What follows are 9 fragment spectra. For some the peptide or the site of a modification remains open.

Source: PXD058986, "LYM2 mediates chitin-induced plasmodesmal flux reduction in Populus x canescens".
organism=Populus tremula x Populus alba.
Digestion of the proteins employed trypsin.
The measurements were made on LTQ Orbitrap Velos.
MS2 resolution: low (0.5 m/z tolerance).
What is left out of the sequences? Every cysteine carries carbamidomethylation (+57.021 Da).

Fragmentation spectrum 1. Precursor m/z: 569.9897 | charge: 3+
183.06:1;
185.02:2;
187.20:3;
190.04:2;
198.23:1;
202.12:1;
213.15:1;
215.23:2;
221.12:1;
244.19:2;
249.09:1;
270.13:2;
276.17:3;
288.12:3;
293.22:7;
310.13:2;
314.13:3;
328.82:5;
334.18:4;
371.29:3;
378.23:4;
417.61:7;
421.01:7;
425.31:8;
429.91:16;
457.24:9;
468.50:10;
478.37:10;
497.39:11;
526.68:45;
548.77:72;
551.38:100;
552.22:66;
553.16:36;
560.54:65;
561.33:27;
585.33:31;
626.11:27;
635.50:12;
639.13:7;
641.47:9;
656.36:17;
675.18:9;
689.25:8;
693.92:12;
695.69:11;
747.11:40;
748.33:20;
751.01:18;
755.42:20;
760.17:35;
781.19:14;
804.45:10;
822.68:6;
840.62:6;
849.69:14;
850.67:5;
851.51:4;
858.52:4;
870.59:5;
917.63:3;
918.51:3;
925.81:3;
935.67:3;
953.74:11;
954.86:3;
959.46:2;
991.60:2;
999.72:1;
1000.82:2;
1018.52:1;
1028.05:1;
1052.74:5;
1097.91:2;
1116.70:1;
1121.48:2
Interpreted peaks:
mz,ion
187.20,y3^2
293.22,y5^2
328.82,y6^2
378.23,y7^2
421.01,b8^2
468.50,b9-18^2
526.68,b10^2
585.33,y5
656.36,y6
755.42,y7
840.62,b8
935.67,b9-18
953.74,b9
954.86,b9 13C
1052.74,b10
Possible sequences:
1. LVIQIDGTIVAPDEPK | high
Modifications: none
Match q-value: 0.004
From protein: endo-polygalacturonase (POPTR_008G211900, U5G6X0)
Position in protein: 121-136
Precursor neutral mass: 1706.947 Da

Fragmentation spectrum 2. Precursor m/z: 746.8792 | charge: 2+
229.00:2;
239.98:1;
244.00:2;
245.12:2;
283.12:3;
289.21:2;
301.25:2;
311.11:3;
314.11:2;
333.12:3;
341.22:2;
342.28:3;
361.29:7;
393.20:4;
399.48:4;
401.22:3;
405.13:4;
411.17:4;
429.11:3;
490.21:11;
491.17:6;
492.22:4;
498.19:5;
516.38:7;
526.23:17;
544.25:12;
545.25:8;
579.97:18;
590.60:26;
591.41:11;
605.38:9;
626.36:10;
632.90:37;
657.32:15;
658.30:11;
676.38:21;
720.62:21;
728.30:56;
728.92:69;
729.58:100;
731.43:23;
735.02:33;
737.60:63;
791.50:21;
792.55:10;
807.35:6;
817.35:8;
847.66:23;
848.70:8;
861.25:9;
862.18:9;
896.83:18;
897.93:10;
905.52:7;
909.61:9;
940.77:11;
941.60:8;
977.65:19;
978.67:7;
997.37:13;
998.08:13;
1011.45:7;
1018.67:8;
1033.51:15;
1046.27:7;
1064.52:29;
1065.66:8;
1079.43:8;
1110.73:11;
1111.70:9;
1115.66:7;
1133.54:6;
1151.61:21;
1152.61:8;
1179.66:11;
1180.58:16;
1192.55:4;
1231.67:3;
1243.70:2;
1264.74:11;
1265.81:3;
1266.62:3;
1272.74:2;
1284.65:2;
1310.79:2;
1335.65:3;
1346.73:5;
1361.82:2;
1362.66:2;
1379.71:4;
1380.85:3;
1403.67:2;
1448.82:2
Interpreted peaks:
mz,ion
342.28,b3
361.29,y3
401.22,a4
411.17,b4-18
490.21,y4
516.38,b5
632.90,y11^2
676.38,y6
737.60,precursor-18^2
791.50,y7
792.55,y7 13C
817.35,b7
977.65,y8
978.67,y8 13C
1064.52,y9
1065.66,y9 13C
1133.54,y10-18
1151.61,y10
1152.61,y10 13C
1264.74,y11
1265.81,y11 13C
1346.73,b12
1379.71,y12
1380.85,y12 13C
Possible sequences:
1. IDLSSWDSVETLK | very high
Modifications: none
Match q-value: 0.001
Precursor neutral mass: 1491.744 Da

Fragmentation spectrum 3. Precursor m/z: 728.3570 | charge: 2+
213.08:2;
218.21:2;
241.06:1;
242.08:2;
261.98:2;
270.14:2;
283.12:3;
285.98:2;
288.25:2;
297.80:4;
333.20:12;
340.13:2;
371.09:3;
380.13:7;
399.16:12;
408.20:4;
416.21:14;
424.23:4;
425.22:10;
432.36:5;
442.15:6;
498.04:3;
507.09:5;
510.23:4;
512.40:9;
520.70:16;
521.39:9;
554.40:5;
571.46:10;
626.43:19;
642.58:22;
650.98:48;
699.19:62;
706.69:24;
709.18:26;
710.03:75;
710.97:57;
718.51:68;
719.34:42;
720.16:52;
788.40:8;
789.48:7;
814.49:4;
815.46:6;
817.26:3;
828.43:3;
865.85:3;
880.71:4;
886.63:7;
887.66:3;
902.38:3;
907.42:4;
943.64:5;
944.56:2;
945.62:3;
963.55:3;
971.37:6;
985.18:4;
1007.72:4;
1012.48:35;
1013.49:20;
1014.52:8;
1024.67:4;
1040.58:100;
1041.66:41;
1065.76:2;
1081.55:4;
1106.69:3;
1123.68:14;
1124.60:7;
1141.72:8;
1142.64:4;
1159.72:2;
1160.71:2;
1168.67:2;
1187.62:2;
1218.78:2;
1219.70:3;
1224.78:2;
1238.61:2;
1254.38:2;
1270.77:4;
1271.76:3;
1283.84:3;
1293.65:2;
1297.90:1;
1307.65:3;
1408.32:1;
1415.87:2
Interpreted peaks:
mz,ion
333.20,y3
399.16,b4-17
416.21,b4
432.36,y4
520.70,y10^2
571.46,y11^2
642.58,y6
699.19,b7
814.49,b8
886.63,y8
887.66,y8 13C
943.64,y9
944.56,y9 13C
1024.67,b10
1040.58,y10
1041.66,y10 13C
1123.68,b11 or y11-18
1141.72,y11
1142.64,y11 13C
1224.78,b12
1270.77,y12
1271.76,y12 13C
Possible sequences:
1. GQETPGEDPLVTGR | very high
Modifications: none
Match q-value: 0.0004
Precursor neutral mass: 1454.699 Da

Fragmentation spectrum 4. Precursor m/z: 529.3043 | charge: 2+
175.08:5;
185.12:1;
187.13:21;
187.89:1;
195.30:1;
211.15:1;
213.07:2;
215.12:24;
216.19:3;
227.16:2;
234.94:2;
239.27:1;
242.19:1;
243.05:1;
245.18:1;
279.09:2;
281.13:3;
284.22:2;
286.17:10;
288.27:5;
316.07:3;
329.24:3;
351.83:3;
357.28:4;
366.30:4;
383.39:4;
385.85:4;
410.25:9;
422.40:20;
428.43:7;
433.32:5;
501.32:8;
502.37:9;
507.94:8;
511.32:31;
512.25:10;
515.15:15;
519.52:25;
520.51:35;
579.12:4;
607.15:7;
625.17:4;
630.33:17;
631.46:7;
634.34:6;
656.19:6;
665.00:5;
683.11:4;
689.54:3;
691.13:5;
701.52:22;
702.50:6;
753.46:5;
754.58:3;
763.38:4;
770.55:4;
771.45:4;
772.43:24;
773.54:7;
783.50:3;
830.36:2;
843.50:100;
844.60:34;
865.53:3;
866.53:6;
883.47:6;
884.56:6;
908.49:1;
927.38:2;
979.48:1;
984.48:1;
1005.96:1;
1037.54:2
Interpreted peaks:
mz,ion
175.08,y1
187.13,a2
215.12,b2
286.17,b3
288.27,y2
329.24,a4
357.28,b4
410.25,b5-18
422.40,y8^2
501.32,y4
520.51,precursor-18^2
630.33,y5
631.46,y5 13C
701.52,y6
702.50,y6 13C
753.46,b8-17
754.58,b8-17 13C
770.55,b8
772.43,y7
773.54,y7 13C
843.50,y8
844.60,y8 13C
865.53,b9-18
866.53,b9-17
883.47,b9
Possible sequences:
1. TIAAAENVLR | very high
Modifications: none
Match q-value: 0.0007
Precursor neutral mass: 1056.594 Da

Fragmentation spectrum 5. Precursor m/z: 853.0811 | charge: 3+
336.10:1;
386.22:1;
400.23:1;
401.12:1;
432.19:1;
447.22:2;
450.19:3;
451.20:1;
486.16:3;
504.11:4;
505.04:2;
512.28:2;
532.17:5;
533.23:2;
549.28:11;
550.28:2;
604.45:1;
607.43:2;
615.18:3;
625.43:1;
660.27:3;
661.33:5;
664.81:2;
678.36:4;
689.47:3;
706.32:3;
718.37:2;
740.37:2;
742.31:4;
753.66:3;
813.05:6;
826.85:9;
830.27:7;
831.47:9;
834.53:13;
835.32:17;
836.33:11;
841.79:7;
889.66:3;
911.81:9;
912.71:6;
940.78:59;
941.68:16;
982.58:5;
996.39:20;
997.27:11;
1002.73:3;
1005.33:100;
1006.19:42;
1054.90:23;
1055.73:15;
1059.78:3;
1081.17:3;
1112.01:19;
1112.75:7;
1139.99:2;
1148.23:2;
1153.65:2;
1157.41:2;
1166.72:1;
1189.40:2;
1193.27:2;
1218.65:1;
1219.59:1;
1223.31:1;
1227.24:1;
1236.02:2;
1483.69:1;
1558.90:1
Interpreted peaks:
mz,ion
450.19,b4
451.20,b4 13C
532.17,b5-17
533.23,b5-17 13C
549.28,b5
550.28,b5 13C
660.27,b6-18
661.33,b6-17
678.36,b6
718.37,b7-17
740.37,y6
742.31,y13^2
830.27,b8-18
831.47,b8-17
911.81,y16^2
940.78,y17^2
982.58,y8
996.39,y18-18^2 or y18-17^2
1005.33,y18^2
1054.90,y19^2
1112.01,y20^2
Possible sequences:
1. DGYNVEGLPETSEALIEDILHDK | low
2. DGYNVEGLPETSEALIEDIIHDK | low
Precursor neutral mass: 2556.221 Da

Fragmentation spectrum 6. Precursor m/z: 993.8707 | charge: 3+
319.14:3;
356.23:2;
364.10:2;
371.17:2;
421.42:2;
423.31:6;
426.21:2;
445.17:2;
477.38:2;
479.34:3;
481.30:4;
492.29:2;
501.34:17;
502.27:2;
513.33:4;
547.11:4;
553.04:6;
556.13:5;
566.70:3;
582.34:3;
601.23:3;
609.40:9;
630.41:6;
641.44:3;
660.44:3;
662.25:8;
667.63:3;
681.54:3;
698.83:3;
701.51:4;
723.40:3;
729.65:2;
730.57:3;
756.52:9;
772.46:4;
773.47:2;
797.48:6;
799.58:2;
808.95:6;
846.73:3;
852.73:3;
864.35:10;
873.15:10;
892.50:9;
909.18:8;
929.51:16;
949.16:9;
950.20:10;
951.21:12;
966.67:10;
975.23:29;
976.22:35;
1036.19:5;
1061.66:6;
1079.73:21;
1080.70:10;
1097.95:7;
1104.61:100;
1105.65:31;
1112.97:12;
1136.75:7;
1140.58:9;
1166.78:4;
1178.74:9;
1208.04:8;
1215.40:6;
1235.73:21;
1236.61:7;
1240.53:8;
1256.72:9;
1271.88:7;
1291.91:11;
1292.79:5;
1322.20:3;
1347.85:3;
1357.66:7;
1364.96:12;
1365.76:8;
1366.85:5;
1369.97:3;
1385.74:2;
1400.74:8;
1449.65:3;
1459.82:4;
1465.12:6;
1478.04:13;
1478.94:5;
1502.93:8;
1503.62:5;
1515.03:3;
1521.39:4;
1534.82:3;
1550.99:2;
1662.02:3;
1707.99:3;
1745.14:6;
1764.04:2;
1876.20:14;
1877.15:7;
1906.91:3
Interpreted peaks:
mz,ion
501.34,y5
502.27,y5 13C
553.04,y10^2
609.40,b6
630.41,y6
729.65,y7
756.52,b7
864.35,y16-18^2
873.15,y16^2 or b17-18^2
892.50,y8
929.51,b18-18^2
951.21,y18^2
966.67,b9
1061.66,b10-18
1079.73,b10
1080.70,b10 13C
1104.61,y10
1105.65,y10 13C
1112.97,y21^2
1136.75,b11
1235.73,b12
1236.61,b12 13C
1240.53,b23^2
1364.96,b13
1478.04,b14
1478.94,b14 13C
1502.93,y14
1662.02,b16
1876.20,b18
1877.15,b18 13C
Possible sequences:
1. SVPPLDFPLLGVELPSTLPDYVEPGVTK | very high
Modifications: none
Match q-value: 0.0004
Precursor neutral mass: 2978.590 Da

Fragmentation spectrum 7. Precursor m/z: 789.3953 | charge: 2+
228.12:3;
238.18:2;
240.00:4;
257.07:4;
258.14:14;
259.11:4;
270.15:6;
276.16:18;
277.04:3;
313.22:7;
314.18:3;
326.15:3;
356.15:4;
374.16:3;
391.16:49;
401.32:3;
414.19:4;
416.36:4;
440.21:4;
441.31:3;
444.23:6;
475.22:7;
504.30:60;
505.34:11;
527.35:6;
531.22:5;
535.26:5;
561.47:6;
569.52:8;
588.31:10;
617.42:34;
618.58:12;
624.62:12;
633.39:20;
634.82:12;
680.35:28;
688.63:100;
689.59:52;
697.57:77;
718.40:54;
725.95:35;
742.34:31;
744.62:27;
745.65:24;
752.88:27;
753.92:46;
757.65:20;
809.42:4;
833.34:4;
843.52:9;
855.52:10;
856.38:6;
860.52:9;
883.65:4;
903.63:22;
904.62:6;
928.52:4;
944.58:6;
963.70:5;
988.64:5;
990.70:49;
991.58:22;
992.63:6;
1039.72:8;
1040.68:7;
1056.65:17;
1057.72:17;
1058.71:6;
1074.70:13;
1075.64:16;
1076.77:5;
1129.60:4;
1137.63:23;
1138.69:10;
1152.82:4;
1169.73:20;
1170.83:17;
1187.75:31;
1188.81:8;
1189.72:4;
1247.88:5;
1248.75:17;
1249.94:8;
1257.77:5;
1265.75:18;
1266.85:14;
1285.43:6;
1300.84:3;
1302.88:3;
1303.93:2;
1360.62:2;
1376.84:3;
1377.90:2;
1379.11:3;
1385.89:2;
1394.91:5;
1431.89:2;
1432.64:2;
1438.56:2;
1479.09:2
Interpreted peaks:
mz,ion
258.14,y2-18
276.16,y2
313.22,b3
374.16,y3-17
391.16,y3
504.30,y4
505.34,y4 13C
569.52,y10^2
588.31,b5
617.42,y5
618.58,y5 13C
624.62,y11-18^2
633.39,y11^2
688.63,y12-18^2
697.57,y12^2
718.40,y6
753.92,y13^2
843.52,b8-17
860.52,b8
903.63,y8
904.62,y8 13C
944.58,b9-17
990.70,y9
991.58,y9 13C
1056.65,b10-18
1074.70,b10
1137.63,y10
1138.69,y10 13C
1169.73,b11-18
1170.83,b11-18 13C
1187.75,b11
1188.81,b11 13C
1248.75,y11-17
1249.94,y11-17 13C
1265.75,y11
1266.85,y11 13C
1302.88,b12
1303.93,b12 13C
1376.84,y12-17
1377.90,y12-17 13C
1431.89,b13
Possible sequences:
1. AIQQM[Oxidation]SNATIIDEK | very high
Modifications: oxidation on M5
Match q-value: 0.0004
Precursor neutral mass: 1576.776 Da

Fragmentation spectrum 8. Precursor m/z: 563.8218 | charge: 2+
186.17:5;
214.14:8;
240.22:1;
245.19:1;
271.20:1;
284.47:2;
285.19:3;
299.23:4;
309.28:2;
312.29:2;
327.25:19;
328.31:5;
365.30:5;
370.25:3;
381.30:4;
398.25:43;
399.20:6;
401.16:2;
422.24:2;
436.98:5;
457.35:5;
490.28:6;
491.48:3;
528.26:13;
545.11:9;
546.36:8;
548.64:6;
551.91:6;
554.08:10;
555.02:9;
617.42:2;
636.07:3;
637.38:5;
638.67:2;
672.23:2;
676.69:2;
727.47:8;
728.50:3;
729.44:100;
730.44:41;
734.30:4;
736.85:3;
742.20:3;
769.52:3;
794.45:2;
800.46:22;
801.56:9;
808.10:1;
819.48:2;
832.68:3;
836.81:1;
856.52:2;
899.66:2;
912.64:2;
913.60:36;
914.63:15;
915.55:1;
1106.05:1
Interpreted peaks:
mz,ion
186.17,a2
214.14,b2
299.23,a3
309.28,b3-18
327.25,b3
365.30,y7^2
370.25,a4
381.30,b4-17
398.25,b4
399.20,b4 13C
457.35,y9^2
490.28,y4
637.38,b7
729.44,y7
730.44,y7 13C
734.30,b8
800.46,y8
801.56,y8 13C
913.60,y9
914.63,y9 13C
Possible sequences:
1. NVLAPAAPFAR | very high
Modifications: none
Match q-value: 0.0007
Precursor neutral mass: 1125.629 Da

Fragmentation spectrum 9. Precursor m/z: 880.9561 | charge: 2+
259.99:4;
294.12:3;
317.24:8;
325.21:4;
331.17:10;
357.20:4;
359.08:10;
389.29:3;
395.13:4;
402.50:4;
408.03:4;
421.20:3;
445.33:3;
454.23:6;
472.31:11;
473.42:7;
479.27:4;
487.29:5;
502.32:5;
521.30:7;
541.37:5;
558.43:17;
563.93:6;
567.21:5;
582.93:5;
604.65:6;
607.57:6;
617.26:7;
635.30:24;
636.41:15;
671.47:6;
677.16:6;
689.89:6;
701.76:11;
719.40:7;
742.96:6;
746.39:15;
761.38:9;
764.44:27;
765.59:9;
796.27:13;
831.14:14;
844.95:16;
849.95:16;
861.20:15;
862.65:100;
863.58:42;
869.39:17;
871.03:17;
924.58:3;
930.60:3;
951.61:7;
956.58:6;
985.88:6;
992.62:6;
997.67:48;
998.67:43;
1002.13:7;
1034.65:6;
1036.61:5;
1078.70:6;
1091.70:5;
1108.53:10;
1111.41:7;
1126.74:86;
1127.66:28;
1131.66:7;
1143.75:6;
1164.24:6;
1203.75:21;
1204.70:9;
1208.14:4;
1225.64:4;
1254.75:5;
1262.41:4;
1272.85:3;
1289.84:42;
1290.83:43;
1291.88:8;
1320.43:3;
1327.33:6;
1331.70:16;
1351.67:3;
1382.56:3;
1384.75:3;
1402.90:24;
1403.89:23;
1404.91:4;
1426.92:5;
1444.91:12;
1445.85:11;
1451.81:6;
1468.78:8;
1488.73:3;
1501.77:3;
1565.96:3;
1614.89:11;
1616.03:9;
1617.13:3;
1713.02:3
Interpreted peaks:
mz,ion
317.24,y3
331.17,a4
359.08,b4
472.31,b5
541.37,y5-17
558.43,y5
563.93,y10^2
635.30,b6
671.47,y6
746.39,b7-18
764.44,b7
765.59,b7 13C
997.67,y9
1126.74,y10
1127.66,y10 13C
1203.75,b11
1204.70,b11 13C
1272.85,y11-17
1289.84,y11
1290.83,y11 13C
1331.70,b12
1402.90,y12
1403.89,y12 13C
1426.92,b13-18
1444.91,b13
1445.85,b13 13C
1501.77,b14
1614.89,b15
1616.03,b15 13C
Possible sequences:
1. DSGVLYEDPNIQIGIK | very high
Modifications: none
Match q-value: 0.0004
Precursor neutral mass: 1759.898 Da